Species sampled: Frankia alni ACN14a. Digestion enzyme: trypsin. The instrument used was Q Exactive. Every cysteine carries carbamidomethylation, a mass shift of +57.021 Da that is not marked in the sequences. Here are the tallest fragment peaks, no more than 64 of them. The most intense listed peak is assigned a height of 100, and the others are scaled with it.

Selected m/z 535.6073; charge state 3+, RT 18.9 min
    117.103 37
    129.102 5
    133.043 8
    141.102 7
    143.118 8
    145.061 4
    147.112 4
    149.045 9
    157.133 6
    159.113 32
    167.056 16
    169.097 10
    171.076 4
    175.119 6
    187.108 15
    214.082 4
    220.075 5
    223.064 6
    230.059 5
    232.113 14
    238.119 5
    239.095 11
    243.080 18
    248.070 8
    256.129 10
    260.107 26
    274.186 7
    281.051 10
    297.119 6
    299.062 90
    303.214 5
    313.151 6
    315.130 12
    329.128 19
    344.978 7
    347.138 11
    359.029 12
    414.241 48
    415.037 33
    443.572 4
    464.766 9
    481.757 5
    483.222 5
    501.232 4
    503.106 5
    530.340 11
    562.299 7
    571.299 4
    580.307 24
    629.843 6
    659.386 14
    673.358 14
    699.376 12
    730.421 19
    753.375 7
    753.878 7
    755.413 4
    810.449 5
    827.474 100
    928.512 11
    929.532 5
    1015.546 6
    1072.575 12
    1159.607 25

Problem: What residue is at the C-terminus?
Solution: K = lysine.

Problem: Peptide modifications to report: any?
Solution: Nope.

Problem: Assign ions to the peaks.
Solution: y1 +K at 147.112; y2 +R at 303.214; y4 +NI at 530.340; y5 +E at 659.386; y6 +A at 730.421; y7 +P at 827.474; y7^2 at 414.241; y8^2 +T at 464.766; y9 +S at 1015.546; y10 +G at 1072.575; y11 +S at 1159.607; y11^2 at 580.307; y12^2 +V at 629.843; y13^2 +S at 673.358; y14^2 +C at 753.375; b2 +VC at 260.107; b3 +S at 347.138; y1-H2O at 129.102; y7-NH3 at 810.449; y11-H2O^2 at 571.299; b3-H2O at 329.128; a2 at 232.113; int. PA-CO at 141.102; int. SG at 145.061; int. SV-CO at 159.113; int. PA at 169.097; int. SV at 187.108; int. CS-CO at 220.075; int. CS-H2O at 230.059; int. CS at 248.070; int. AEN-H2O at 297.119; int. AEN at 315.130; imm(C(cam)) at 133.043; y14^2 13C at 753.878

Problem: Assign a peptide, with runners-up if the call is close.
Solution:
1. VCSVSGSTPAENIRK | secure, 99%

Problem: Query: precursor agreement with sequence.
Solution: The error is +0.8 ppm relative to the theoretical m/z of 535.6069.